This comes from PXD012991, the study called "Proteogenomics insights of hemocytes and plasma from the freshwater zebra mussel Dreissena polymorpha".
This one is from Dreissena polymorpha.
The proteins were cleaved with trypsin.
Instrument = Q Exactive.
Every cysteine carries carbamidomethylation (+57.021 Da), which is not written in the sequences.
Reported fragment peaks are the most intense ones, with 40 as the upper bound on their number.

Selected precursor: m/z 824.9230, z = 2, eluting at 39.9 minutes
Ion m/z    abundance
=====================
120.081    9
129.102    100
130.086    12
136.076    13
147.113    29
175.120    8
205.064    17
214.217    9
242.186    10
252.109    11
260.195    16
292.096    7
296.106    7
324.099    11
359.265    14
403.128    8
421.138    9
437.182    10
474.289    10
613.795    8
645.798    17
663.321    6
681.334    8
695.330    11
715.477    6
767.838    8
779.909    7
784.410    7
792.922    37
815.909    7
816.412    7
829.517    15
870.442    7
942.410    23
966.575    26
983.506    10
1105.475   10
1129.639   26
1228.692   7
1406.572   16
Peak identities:
mz,ion
147.113,y1
260.195,y2
359.265,y3
474.289,y4
715.477,y6
829.517,y7
966.575,y8
1129.639,y9
1228.692,y10
205.064,b2
292.096,b3
421.138,b4
645.798,b11²⁺
695.330,b12²⁺
129.102,y1-H2O
130.086,y1-NH3
242.186,y2-H2O
403.128,b4-H2O
792.922,precursor-CH4SO²⁺
815.909,precursor-H2O²⁺
816.412,precursor-NH3²⁺
252.109,int HN
136.076,imm. Y
Top hit: M(ox)GSEVYHNLKDVIK (very high)
Modifications: oxidation on M1 | Cleavages seen: 11 of 13 | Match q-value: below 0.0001 | Source protein: Enolase (DPMN_159151, A0A9D4IQG2) | Residues: 184-197 | Neutral mass: 1647.831 Da